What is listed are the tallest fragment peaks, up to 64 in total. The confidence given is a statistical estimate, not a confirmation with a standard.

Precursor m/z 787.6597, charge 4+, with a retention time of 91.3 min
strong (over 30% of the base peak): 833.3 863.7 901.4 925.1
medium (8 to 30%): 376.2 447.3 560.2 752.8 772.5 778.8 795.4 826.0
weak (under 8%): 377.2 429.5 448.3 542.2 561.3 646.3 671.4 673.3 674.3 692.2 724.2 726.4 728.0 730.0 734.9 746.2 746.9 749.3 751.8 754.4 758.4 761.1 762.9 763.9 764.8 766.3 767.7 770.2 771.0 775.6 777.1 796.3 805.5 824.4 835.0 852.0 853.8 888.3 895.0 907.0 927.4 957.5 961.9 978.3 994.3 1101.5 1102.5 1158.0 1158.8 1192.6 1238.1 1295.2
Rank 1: [TMT6plex]-MQMNTNQLTSVHADLC[Carbamidomethyl]QLC[Carbamidomethyl]LLAK[TMT6plex] (0.99)
Monoisotopic mass: 3146.6114 Da; Matched intensity: 41%; Bonds covered: 8 of 22
Marked peaks: y(1) 376.2; y(1) iso1 377.2; y(2) 447.3; y(2) iso1 448.3; y(3) 560.2; y(3) iso1 561.3; y(4) 673.3; y(5) 833.3; b(14)++ 901.4; b(15)++ 957.5; b(17)++ 1101.5; b(18)++ 1158.0; b(19)++ 1238.1

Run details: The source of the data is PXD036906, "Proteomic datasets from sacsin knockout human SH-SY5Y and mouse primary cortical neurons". Sample origin: Mus musculus. The digesting enzyme was trypsin. Peptides were fragmented with CID. MS2 resolution: low (0.5 m/z tolerance).